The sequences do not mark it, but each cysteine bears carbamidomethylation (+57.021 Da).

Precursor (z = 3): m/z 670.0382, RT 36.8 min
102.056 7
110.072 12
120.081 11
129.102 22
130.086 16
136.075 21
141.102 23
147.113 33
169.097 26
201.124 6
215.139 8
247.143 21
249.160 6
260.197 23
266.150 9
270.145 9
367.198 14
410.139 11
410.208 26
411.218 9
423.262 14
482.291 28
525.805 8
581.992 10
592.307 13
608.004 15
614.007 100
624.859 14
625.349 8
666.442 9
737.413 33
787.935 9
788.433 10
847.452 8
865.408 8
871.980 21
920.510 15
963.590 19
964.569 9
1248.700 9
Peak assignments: 147.113 y1 | 260.197 y2 | 666.442 y5 | 482.291 y8++ | 525.805 y9++ | 1248.700 y11 | 624.859 y11++ | 737.413 y14++ | 787.935 y15++ | 871.980 y17++ | 920.510 y18++ | 614.007 y18+++ | 169.097 b2 | 266.150 b3 | 129.102 y1-H2O | 130.086 y1-NH3 | 141.102 a2 | 270.145 internal PAT | 367.198 internal PPAT | 102.056 Imm-E | 110.072 Imm-H | 788.433 y15++ isotope
Leading candidate: PAPPATPGAPTSPAEHRLLK
Conf.: 0.99
Not ruled out: n/a
PTMs: none | Molecular formula: C90H146N26O26 | Error: +1.3 ppm | Precursor neutral mass: 2007.093 Da | Order not shown by the fragments: P1-A2, P4-A5, P7-A9, P10-T11, P13-E15, H16-L18

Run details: Origin (species): Homo sapiens. The proteins underwent trypsin digestion. For these spectra the fragmentation method was HCD.